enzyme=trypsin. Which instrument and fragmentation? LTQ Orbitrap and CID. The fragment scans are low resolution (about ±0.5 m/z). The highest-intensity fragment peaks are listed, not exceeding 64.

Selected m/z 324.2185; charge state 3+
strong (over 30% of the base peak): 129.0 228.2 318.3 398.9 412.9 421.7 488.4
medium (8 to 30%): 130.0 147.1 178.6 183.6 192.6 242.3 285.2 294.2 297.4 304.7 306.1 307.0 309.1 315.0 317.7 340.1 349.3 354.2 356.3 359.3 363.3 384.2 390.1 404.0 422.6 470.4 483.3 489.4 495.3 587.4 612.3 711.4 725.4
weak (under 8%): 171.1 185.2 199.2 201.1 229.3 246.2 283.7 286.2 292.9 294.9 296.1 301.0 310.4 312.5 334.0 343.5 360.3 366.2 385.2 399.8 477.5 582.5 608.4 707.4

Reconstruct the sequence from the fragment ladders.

Precursor m/z = 324.2185, charge = 3+, neutral mass = 969.634 Da.

y series, C-terminal residue first, counted from water plus a proton (19.018):
y1 147.1: +128.1 = K/Q
y2 246.2: +99.1 = V
y3 359.3: +113.1 = L/I
y4 488.4: +129.1 = E
y5 587.4: +99.0 = V
Going from the last y ion to the whole peptide (MH+): 383.2 = an open gap

b series, read from the N-terminus, starting from a proton (1.007):
b2 285.2: +284.2 = a gap that may be F + H, or H + M(+15.99), or K/Q + R (this step gives no order)
b3 384.2: +99.0 = V
b4 483.3: +99.1 = V
b5 612.3: +129.0 = E
b6 725.4: +113.1 = L/I
From the last b ion to the whole peptide (MH+ - H2O): 227.2 = a gap that may be A + R, or K/Q + V, or L/I + N (this step gives no order)

Sequence with mass gaps: {284.2}VVELV(K/Q). Leu and Ile weigh the same, so both are written L.

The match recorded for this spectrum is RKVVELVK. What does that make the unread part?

284.2: RK, 284.196 by calculation
The peptide's calculated mass is 969.634 Da.

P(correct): 99%
Labelled peaks: 228.2 is y2-H2O | 398.9 is y7-H2O²⁺ | 488.4 is y4 | 412.9 is b7²⁺ | 129.0 is a1 or y1-H2O | 318.3 is prec-H2O³⁺ | 384.2 is b3 | 147.1 is y1 | 285.2 is b2 | 363.3 is b6²⁺ | 359.3 is y3 | 242.3 is b4²⁺ | 356.3 is a3 | 587.4 is y5 | 294.2 is y5²⁺ | 725.4 is b6 | 489.4 is y4 13C | 483.3 is b4 | 354.2 is b6-H2O²⁺ | 192.6 is b3²⁺ | 612.3 is b5 | 385.2 is b3 13C | 366.2 is b3-H2O | 360.3 is y3 13C | 246.2 is y2